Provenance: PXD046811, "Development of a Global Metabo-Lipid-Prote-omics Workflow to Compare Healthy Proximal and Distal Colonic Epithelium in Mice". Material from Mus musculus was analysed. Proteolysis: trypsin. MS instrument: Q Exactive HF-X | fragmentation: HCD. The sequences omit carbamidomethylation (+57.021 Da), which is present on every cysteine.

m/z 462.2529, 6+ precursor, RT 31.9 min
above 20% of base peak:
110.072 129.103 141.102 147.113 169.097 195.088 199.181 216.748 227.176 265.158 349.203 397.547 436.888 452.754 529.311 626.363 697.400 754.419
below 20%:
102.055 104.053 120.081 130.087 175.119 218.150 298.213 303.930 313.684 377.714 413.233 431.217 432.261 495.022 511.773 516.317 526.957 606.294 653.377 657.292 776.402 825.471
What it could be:
1) GHSAQIAKPIRPGQHPAASPTHPGTVR (prob. 60%)
2) anything else (prob. 40%)
Neutral mass: 2767.474 Da
Fragment assignments: immonium H at 110.07; y1 at 175.12; b2 at 195.09; y5++ at 265.16; y12+++ at 397.55; y4 at 432.26; y10++ at 511.77; b15+++ at 526.96; y5 at 529.31; b8-NH3 at 776.40